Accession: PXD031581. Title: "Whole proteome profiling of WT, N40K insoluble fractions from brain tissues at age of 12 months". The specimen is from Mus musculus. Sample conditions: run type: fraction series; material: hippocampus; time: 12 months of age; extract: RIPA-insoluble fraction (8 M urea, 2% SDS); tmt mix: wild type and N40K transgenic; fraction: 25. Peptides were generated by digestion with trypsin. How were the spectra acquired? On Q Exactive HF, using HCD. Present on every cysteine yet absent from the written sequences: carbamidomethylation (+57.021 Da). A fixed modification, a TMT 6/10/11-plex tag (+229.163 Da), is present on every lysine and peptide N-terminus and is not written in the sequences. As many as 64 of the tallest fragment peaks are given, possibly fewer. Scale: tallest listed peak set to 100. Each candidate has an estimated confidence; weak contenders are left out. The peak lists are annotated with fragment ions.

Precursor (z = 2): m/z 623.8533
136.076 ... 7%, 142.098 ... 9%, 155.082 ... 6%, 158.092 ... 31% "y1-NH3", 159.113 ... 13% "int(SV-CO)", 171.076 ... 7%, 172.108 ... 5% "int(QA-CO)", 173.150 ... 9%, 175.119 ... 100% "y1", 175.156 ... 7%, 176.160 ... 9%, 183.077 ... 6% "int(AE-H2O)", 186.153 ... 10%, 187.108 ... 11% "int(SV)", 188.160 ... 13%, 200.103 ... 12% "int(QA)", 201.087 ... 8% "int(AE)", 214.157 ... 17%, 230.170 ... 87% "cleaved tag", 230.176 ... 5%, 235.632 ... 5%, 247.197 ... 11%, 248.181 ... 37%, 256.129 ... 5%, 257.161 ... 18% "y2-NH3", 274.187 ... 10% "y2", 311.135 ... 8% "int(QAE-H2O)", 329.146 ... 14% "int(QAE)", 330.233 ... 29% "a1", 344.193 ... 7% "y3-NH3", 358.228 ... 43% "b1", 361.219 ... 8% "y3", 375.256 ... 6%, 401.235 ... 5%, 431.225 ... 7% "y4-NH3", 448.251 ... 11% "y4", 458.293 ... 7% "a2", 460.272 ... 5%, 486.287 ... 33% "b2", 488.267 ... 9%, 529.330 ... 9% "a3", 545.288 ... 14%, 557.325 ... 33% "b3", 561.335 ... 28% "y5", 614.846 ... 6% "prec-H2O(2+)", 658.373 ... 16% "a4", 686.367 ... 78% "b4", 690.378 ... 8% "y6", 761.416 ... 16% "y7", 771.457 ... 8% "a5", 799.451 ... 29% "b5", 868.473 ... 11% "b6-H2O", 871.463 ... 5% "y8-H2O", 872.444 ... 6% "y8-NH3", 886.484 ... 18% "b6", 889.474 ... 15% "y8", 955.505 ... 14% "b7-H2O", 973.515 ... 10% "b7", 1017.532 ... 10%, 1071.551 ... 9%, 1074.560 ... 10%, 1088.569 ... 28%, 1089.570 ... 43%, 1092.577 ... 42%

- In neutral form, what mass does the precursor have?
  In daltons, 1245.692, from (m/z − 1.00728) × 2.

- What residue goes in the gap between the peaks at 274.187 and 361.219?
  The residue matching the gap of 87.032 is serine (S), residue mass 87.032.

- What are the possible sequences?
  QQAELSSVR
Certainty: secure